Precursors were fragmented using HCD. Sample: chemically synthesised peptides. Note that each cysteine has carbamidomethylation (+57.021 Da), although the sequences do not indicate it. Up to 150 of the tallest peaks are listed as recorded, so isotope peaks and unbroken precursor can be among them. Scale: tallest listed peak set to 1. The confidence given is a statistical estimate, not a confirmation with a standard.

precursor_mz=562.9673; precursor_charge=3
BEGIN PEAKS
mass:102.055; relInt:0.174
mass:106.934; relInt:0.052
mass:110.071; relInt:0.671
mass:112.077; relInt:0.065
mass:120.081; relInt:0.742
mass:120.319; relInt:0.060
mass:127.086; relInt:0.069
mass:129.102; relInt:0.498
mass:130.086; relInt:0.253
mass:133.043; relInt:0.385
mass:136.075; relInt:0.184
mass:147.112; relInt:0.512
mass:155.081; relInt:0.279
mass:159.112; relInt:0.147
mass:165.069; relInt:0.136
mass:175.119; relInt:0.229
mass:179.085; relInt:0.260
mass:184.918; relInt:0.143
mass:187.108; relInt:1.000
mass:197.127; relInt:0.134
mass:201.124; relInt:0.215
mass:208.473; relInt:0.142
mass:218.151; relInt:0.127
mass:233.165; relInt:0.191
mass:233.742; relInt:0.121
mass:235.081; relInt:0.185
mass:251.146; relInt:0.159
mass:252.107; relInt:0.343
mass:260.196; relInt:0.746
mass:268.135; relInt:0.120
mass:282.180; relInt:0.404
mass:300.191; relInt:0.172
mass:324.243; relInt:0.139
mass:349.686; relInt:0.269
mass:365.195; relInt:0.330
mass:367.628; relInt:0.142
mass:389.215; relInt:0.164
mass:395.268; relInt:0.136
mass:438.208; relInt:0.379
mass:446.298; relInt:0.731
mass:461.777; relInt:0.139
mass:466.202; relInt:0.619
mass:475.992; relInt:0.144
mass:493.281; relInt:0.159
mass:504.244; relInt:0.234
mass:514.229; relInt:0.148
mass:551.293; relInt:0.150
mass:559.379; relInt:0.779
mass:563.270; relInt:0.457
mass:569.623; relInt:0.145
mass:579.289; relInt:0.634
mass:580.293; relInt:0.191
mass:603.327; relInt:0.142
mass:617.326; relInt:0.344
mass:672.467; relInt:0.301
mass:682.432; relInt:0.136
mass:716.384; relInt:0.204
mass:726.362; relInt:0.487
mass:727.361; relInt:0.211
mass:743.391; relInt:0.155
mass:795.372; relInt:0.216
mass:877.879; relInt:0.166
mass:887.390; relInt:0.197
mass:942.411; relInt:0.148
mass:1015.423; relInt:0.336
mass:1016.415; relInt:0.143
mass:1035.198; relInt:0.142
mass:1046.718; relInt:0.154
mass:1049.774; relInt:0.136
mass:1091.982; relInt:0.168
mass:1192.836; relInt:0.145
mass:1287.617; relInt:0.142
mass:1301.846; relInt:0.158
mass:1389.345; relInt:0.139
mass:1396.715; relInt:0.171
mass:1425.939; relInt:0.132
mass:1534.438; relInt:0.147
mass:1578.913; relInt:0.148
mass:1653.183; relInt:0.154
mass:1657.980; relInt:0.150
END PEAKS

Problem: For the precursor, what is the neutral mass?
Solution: Neutral mass: 1685.880 Da; formula: (m/z − 1.00728) × 3.

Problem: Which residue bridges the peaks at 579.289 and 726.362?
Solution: A residue mass of 147.068, that of phenylalanine (F), matches the observed gap of 147.073.

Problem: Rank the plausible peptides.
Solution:
* DVNHLFCEILSVLK, 99%

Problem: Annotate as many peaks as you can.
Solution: 187.108 is a2+; 559.379 is y5+; 260.196 is y2+; 120.081 is imm F; 446.298 is y4+; 110.071 is imm H; 579.289 is b5+; 466.202 is b4+; 147.112 is y1+; 129.102 is y1-H2O+; 726.362 is b6+; 282.180 is int LSV-H2O; 133.043 is imm C(cam); 438.208 is a4+; 252.107 is int NH; 1015.423 is b8+; 365.195 is int NHL; 672.467 is y6+; 130.086 is y1-NH3+; 201.124 is int LS; 727.361 is b6+ iso1; 580.293 is b5+ iso1; 102.055 is imm E; 300.191 is int LSV; 551.293 is a5+